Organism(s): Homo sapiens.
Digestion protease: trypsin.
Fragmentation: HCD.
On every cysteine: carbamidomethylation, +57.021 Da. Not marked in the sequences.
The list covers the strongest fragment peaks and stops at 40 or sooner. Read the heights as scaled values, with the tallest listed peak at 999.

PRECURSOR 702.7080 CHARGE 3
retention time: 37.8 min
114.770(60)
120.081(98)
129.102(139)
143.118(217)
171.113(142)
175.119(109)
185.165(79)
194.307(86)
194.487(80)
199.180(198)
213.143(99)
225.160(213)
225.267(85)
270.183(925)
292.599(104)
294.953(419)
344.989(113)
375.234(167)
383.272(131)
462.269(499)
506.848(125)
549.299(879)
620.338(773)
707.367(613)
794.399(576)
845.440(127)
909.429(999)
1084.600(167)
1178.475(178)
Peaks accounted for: y(1) 175.119, y(3) 375.234, y(4) 462.269, y(5) 549.299, y(6) 620.338, y(7) 707.367, y(8) 794.399, y(9) 909.429, b(2) 171.113, b(3) 270.183, b(4) 383.272, b(12) 1084.600, a(2) 143.118
Possible sequences:
- GLVITAKEGGASIDSSASSSLR - 99%
Elemental formula: C87H152N26O34
Theoretical neutral mass: 2105.0964 Da
Precursor error: +2.7 ppm
Source protein: Myogenic factor 6 (MYF6, P23409)
Residues: 196-217
Organism: Homo sapiens
Precursor neutral mass: 2105.102 Da